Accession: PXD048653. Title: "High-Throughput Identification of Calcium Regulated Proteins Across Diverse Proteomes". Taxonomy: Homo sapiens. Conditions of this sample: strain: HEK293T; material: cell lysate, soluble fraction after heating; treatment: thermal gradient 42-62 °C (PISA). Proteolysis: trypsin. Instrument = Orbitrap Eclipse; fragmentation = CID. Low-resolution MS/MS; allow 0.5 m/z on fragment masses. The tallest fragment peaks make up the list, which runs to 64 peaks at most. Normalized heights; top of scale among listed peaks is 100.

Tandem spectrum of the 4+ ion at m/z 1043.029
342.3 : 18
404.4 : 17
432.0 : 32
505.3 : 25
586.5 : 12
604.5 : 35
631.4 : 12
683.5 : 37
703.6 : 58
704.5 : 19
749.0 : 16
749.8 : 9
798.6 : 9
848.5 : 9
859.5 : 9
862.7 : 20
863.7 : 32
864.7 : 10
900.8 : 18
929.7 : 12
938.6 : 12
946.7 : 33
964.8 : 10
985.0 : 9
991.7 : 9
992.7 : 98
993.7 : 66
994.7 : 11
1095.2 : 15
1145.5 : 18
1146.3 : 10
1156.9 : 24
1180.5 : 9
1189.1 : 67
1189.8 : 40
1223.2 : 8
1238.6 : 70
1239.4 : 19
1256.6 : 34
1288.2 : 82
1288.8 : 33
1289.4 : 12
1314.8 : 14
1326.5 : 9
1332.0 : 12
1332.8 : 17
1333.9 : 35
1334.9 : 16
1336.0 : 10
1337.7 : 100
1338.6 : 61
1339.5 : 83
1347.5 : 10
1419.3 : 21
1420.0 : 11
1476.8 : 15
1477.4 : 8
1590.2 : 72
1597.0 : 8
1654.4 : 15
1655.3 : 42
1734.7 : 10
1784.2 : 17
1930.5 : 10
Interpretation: [+304.2071]-VTVVC[+57.0215]EPEDYVVVSTEMQSSESK[+304.2071]DTSLETRR
Reliability: firm, 99%
Runners-up: none found
Modified residues: a TMTpro tag on the N-terminus, carbamidomethylation on C5 and a TMTpro tag on K23
Calculated mass: 4168.0801 Da
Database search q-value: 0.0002
Organism: Homo sapiens
Neutral mass: 4168.087 Da
Stretches of unproven order: P7-D9, Y10-V11, E16-Q18, S19-K23, T25-R30
Fragment ions:
342.3 : 18 "n/a"
404.4 : 17 "b1"
432.0 : 32 "n/a"
505.3 : 25 "b2"
586.5 : 12 "b3-H2O"
604.5 : 35 "b3"
631.4 : 12 "n/a"
683.5 : 37 "n/a"
703.6 : 58 "b4"
704.5 : 19 "b4 iso1"
749.0 : 16 "y10++ or b10++"
749.8 : 9 "n/a"
798.6 : 9 "b11++"
848.5 : 9 "n/a"
859.5 : 9 "n/a"
862.7 : 20 "y7"
863.7 : 32 "b5"
864.7 : 10 "b5 iso1"
900.8 : 18 "y13++"
929.7 : 12 "n/a"
938.6 : 12 "n/a"
946.7 : 33 "n/a"
964.8 : 10 "y14++ or a6"
985.0 : 9 "n/a"
991.7 : 9 "b15++"
992.7 : 98 "b6"
993.7 : 66 "b6 iso1"
994.7 : 11 "n/a"
1095.2 : 15 "n/a"
1145.5 : 18 "y17++"
1146.3 : 10 "n/a"
1156.9 : 24 "n/a"
1180.5 : 9 "n/a"
1189.1 : 67 "y18++"
1189.8 : 40 "n/a"
1223.2 : 8 "n/a"
1238.6 : 70 "y19++"
1239.4 : 19 "n/a"
1256.6 : 34 "n/a"
1288.2 : 82 "n/a"
1288.8 : 33 "n/a"
1289.4 : 12 "n/a"
1314.8 : 14 "n/a"
1326.5 : 9 "n/a"
1332.0 : 12 "n/a"
1332.8 : 17 "b30+++"
1333.9 : 35 "b9"
1334.9 : 16 "b9 iso1"
1336.0 : 10 "n/a"
1337.7 : 100 "n/a"
1338.6 : 61 "n/a"
1339.5 : 83 "n/a"
1347.5 : 10 "n/a"
1419.3 : 21 "n/a"
1420.0 : 11 "n/a"
1476.8 : 15 "n/a"
1477.4 : 8 "n/a"
1590.2 : 72 "n/a"
1597.0 : 8 "b23++"
1654.4 : 15 "n/a"
1655.3 : 42 "n/a"
1734.7 : 10 "n/a"
1784.2 : 17 "n/a"
1930.5 : 10 "n/a"